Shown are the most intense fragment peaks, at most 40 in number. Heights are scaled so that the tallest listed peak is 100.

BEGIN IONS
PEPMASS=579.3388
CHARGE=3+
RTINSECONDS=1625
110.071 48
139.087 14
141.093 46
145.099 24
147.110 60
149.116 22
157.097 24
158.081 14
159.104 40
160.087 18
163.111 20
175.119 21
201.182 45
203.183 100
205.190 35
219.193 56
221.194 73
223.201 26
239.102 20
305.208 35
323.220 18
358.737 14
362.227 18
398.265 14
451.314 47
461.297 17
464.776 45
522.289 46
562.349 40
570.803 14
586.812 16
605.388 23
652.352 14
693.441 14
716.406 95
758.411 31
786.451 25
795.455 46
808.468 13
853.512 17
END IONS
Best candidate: [+304.2054]-GVVRPDDELK[+304.2054]
Match confidence: confident
Mods: an iTRAQ 8-plex tag on the N-terminus and an iTRAQ 8-plex tag on K10; Precursor error: -8.3 ppm; Intensity explained: 21%; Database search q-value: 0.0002; Organism: Penaeus vannamei; Measured neutral mass: 1734.995 Da; Specificity: one end was not made by the enzyme; Residues the ladder does not order: V3-R4, P5-D6
Fragment matches:
| m/z | ion |
|---|---|
| 451.314 | y1 +K[+304.2054] |
| 693.441 | y3 +EL |
| 808.468 | y4 +D |
| 362.227 | b1 +[+304.2054]-G |
| 461.297 | b2 +V |
| 358.737 | b4++ +VR |
| 464.776 | b6++ +PD |
| 522.289 | b7++ +D |
| 586.812 | b8++ +E |
| 398.265 | b5-H2O++ |
| 305.208 | intact tag |

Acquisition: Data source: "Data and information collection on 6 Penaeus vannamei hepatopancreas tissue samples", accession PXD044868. Sample: Penaeus vannamei. Conditions of this sample: material: hepatopancreas; treatment: white spot syndrome virus infection; time: 12 h post infection. Proteolysis was carried out with trypsin. Data acquired on Q Exactive HF.